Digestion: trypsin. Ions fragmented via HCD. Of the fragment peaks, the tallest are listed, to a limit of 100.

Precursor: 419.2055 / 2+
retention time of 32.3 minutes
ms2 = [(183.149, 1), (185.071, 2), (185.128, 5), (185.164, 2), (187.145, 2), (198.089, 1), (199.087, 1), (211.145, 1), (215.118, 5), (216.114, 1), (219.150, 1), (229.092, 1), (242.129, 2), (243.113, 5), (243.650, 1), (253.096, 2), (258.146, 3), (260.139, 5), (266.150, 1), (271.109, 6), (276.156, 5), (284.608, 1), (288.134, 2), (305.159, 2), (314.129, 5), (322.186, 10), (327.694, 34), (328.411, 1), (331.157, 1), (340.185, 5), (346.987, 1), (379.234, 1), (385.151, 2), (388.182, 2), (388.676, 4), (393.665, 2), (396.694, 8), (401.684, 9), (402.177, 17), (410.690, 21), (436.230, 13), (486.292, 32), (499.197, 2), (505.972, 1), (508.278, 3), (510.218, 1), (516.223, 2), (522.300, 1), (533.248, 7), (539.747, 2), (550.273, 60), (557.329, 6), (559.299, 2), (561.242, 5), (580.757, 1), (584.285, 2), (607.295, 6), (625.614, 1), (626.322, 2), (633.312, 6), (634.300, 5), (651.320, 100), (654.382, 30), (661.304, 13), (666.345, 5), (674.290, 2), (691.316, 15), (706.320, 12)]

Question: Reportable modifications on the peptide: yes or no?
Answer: Modifications to report: none.

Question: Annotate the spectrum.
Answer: 229.092 (int(NN)) | 260.139 (a2) | 288.134 (b2) | 305.159 (y2-NH3) | 322.186 (y2) | 385.151 (b3-NH3) | 402.177 (b3) | 410.690 (precursor-NH3++) | 436.230 (y3) | 499.197 (b4-NH3) | 516.223 (b4) | 533.248 (y4-NH3) | 550.273 (y4) | 633.312 (y5-H2O) | 651.320 (y5)

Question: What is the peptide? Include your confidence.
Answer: WTNNFR, 85%

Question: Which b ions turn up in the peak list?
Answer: b2, b3 and b4.

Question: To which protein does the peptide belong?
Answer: Interstitial collagenase (MMP1, P03956), residues 203 to 208.

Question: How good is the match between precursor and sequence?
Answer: +4.2 ppm, based on a calculated m/z of 419.2037.

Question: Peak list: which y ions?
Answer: y2, y3, y4 and y5.